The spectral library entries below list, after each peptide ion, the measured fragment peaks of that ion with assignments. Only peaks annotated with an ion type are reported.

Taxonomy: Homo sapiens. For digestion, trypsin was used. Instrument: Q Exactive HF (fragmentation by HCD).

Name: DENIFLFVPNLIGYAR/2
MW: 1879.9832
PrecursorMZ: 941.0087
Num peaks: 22
136.076 34 immonium Y
171.112 7 int(IG)
175.119 31 y1+
197.128 7 int(VP)
200.140 9 int(NI-CO)
212.104 7 int(PN)
217.082 8 a2+
227.176 7 int(LI)
228.135 8 int(NI)
245.076 15 b2+
359.121 32 b3+
444.208 10 a4+
472.207 16 b4+
715.329 7 b6-NH3+
732.364 10 b6+
879.425 7 b7+
903.505 100 y8+
1002.580 35 y9+
1149.642 63 y10+
1189.577 11 b10+
1262.726 36 y11+
1409.800 45 y12+
Confidence: 99%

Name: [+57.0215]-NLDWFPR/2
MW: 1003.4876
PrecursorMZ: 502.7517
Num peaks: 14
70.066 19 immonium P
86.097 100 immonium L/I
120.081 18 immonium F
144.077 10 a1+
159.092 7 immonium W
172.072 9 b1+
175.119 34 y1+
255.146 10 y2-NH3+
257.161 21 a2+
272.172 19 y2+
285.156 4 b2+
419.240 10 y3+
605.319 27 y4+
720.346 33 y5+
Confidence: 85%

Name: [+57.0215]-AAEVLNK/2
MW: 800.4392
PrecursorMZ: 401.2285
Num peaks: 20
72.081 42 immonium V
84.045 24 immonium E-H2O
84.081 77 immonium K-NH3
86.097 100 immonium L/I
87.056 8 immonium N
101.071 79 a1+
102.055 10 immonium E
129.102 77 y1-H2O+
130.087 15 y1-NH3+
147.113 30 y1+
172.108 46 a2+
200.103 13 b2+
244.129 8 y2-NH3+
261.156 35 y2+
329.145 13 b3+
374.241 23 y3+
473.306 21 y4+
584.342 13 y5-H2O+
602.350 20 y5+
673.387 8 y6+
Confidence: 85%